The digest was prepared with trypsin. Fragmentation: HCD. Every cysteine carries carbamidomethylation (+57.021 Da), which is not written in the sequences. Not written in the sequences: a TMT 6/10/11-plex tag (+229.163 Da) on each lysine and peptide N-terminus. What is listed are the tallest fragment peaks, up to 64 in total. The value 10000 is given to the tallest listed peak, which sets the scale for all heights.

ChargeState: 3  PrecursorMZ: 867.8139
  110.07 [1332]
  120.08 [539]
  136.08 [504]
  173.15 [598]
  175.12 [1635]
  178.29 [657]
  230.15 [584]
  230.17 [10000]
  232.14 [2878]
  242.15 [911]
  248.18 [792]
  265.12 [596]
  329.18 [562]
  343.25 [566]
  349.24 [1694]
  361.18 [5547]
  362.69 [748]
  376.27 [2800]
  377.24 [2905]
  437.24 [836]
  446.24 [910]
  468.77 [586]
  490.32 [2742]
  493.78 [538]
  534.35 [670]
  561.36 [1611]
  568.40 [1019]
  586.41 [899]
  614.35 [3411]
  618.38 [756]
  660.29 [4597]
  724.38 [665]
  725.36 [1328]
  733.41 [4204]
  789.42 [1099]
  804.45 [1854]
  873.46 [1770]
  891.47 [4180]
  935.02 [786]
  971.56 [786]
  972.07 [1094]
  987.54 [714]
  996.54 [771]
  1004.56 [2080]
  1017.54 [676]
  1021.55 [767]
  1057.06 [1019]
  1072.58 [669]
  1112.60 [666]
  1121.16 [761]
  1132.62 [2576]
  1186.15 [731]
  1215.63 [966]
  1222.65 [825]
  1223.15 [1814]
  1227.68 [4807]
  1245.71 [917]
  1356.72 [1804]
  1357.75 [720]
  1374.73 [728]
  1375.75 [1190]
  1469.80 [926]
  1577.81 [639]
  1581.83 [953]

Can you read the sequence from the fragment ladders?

In neutral form, the 3+ precursor at m/z 867.8139 has a mass of 2600.420 Da.

y series, reading in from the C-terminus, initial value water plus a proton (19.018):
y1 175.12: +156.10 = R
y2 232.14: +57.02 = G
y3 361.18: +129.04 = E
y 660.29: +299.11 = unidentified residues
y 1017.54: +357.25 = K(+229.16)
y 1227.68: +210.14 = tentatively L/I + P, order unknown
y 1356.72: +129.04 = E
y 1469.80: +113.08 = L/I
From the last y ion up to MH+: 1131.63 = unidentified residues

b ions read from the N-terminal end; the starting point is a proton (1.007):
b1 377.24: +376.23 = F with the terminal +229.16
b2 490.32: +113.08 = L/I
b3 561.36: +71.04 = A
b4 618.38: +57.02 = G
b5 733.41: +115.03 = D
b6 804.45: +71.04 = A
b7 891.47: +87.02 = S
b8 1004.56: +113.09 = L/I
b9 1132.62: +128.06 = Q
b10 1245.71: +113.09 = L/I
b11 1374.73: +129.02 = E

Together the steps give FLAGDASLQLE[gap 210.14]K[gap 299.11]EGR, with each open stretch written as its mass. L is written for L/I.

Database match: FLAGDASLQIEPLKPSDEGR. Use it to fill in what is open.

- PL: calculated 210.137, observed 210.14
- PSD: calculated 299.112, observed 299.11
The whole peptide comes to 2600.422 Da, against 2600.420 measured.

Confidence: very strong
What each peak is:
120.08: immonium F
175.12: y1
230.17: intact tag
232.14: y2
242.15: int LQ
349.24: a1
361.18: y3
377.24: b1
490.32: b2
561.36: b3
568.40: int PLK
614.35: y9^2+
618.38: b4
660.29: y6
733.41: b5
804.45: b6
873.46: b7-H2O
891.47: b7
935.02: y15^2+
971.56: b14^2+
1004.56: b8
1017.54: y7
1132.62: b9
1227.68: y9
1245.71: b10
1356.72: y10
1374.73: b11
1469.80: y11